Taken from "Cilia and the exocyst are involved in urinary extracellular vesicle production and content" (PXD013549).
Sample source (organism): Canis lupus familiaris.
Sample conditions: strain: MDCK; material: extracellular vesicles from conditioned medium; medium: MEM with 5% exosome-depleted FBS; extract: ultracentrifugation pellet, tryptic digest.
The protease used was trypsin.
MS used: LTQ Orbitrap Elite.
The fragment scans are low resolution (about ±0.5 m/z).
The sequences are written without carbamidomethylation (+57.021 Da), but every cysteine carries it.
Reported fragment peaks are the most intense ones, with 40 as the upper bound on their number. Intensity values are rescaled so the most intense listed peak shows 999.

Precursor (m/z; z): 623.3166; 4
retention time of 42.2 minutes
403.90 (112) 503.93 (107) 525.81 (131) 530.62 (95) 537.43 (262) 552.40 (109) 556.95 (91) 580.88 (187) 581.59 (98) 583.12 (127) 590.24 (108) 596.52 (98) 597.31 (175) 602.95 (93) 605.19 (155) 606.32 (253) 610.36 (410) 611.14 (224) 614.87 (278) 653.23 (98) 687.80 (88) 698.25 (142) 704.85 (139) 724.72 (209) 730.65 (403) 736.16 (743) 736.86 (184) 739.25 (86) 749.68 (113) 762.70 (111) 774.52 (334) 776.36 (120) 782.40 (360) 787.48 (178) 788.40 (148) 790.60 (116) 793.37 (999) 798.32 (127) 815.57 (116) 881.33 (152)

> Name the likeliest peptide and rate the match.
IGNPLDRDTNHGPQNHQAHLQK, probability 0.99

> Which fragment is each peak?
596.52 → y5+
724.72 → y6+
698.25 → y12++
736.16 → y19+++
774.52 → y20+++
793.37 → y21+++
610.36 → b6+
815.57 → b15++
782.40 → b21+++

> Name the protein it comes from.
10-formyltetrahydrofolate dehydrogenase (A0A8C0MTK8), residues 757 to 778 (not unique: other genes encoding it, 8).

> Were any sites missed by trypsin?
1: after R7.